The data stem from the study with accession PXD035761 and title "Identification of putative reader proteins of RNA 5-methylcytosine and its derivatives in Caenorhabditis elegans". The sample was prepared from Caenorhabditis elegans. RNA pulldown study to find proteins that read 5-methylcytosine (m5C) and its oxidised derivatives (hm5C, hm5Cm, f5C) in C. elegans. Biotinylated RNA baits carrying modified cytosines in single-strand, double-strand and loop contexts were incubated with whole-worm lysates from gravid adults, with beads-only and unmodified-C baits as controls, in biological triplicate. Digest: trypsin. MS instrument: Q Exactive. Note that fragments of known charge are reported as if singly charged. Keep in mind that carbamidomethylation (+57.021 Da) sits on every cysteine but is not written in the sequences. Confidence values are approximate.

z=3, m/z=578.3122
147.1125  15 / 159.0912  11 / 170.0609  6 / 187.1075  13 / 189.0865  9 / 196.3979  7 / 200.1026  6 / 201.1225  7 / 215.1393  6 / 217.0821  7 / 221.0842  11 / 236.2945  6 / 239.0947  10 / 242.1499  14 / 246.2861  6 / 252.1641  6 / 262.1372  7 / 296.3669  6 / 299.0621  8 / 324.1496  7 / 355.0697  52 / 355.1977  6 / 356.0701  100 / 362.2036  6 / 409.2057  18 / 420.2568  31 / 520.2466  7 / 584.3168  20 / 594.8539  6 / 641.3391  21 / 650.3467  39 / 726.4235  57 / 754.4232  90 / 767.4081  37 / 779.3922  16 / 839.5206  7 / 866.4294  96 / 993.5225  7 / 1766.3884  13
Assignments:
y1+ +K	147.1125
y2+ +D	262.1372
y3+ +F	409.2057
y5+ +LQ	650.3467
y6+ +E	779.3922
y7+ +S	866.4294
y13++	767.4081
b2+ +AQ	200.1026
b5+ +LRN[Deamidated]	584.3168
b6+ +G	641.3391
b7+ +L	754.4232
y4-NH3+	520.2466
a7+	726.4235
internal-SE-CO	189.0865
internal-IS	201.1225
internal-SE	217.0821
internal-QL	242.1499
Proposed peptides:
* AQLRN[Deamidated]GLISELQFDK (confident)
Molecular formula: C76H125N21O25; Explained intensity: 58%; Source protein: Vitellogenin-2 (vit-2, P05690); Protein's organism: Caenorhabditis elegans; Neutral mass: 1731.915 Da; Residues whose order the peaks leave open: A1-Q2, L3-N5, L11-Q12